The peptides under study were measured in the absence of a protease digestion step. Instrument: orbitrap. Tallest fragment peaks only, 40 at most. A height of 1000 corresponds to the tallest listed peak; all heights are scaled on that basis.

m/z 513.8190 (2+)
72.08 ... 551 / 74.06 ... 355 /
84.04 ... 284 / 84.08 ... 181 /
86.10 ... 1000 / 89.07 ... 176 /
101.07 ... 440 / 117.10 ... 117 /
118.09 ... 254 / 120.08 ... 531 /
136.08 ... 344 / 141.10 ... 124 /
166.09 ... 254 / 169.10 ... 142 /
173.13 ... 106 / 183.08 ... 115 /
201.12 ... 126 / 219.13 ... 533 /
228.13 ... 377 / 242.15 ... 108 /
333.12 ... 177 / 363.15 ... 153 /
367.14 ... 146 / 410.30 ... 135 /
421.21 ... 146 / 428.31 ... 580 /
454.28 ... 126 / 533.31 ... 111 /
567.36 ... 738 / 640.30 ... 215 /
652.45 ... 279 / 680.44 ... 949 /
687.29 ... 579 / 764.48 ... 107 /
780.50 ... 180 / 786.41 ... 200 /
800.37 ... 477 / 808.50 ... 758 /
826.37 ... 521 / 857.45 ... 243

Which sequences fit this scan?
1. TPRVIIQTV	99%

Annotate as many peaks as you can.
mz,ion
72.08,imm. V
74.06,a1
84.04,imm. Q-NH3
86.10,imm. L/I
101.07,imm. Q
118.09,y1
201.12,y2-H2O
219.13,y2
242.15,internal-IQ
454.28,b4
567.36,b5
652.45,a6
680.44,b6
808.50,b7